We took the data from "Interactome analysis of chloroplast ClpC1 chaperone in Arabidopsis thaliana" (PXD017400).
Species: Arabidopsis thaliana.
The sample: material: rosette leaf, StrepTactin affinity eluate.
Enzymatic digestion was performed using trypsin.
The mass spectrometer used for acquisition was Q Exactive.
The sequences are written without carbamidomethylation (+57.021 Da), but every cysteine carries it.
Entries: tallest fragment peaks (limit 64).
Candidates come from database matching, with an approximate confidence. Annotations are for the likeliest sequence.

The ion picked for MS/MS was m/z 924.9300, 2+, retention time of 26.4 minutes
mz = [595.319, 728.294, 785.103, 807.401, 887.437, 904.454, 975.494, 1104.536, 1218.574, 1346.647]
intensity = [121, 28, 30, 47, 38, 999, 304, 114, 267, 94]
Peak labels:
mz,ion
595.319,y5+
807.401,y7+
904.454,y8+
975.494,y9+
1104.536,y10+
1218.574,y11+
1346.647,y12+
887.437,y8-NH3+
728.294,b6-NH3+
Suggested sequence: EMLEQNEAPPDAVSYR
Estimated confidence: fairly high
Lower-ranked matches: -
PTMs: none
Theoretical neutral mass: 1847.8360 Da
Explained intensity: 99%
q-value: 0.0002
From protein: Pentatricopeptide repeat-containing protein At3g53700, chloroplastic (MEE40, Q9LFF1)
Taxon: Arabidopsis thaliana
Precursor neutral mass: 1847.845 Da
Residues the ladder does not order: E1-E4, P10-D11, A12-R16